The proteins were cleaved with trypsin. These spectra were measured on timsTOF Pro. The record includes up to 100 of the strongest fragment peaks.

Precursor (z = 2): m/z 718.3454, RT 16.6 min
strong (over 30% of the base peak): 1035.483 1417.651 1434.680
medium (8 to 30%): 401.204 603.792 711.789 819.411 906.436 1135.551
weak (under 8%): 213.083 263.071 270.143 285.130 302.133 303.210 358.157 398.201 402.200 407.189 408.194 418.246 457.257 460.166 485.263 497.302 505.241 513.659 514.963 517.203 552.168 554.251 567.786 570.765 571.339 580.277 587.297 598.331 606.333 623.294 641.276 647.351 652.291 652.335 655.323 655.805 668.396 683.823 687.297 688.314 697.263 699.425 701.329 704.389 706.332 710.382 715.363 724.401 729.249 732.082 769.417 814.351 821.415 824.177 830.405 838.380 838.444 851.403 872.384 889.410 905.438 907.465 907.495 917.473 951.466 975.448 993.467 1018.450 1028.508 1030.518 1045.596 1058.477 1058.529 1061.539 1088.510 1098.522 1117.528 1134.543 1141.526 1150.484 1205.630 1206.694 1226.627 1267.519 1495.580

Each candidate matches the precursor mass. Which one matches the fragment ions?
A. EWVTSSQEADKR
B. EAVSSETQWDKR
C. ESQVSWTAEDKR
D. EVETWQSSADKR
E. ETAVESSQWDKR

Select E (ETAVESSQWDKR). The b and y ion matches total 3 for A, 3 for B, 5 for C, 4 for D and 10 for E.

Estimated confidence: 99%
Ion assignments:
* 303.210 = y2
* 418.246 = y3
* 819.411 = y6
* 906.436 = y7
* 1035.483 = y8
* 1134.543 = y9
* 567.786 = y9++
* 302.133 = b3
* 401.204 = b4
* 1018.450 = b9
* 587.297 = y4-NH3
* 715.363 = y5-NH3
* 889.410 = y7-NH3
* 1117.528 = y9-NH3
* 213.083 = b2-H2O
* 814.351 = b8-H2O
* 517.203 = int. SQWD
* 1135.551 = y9 M+1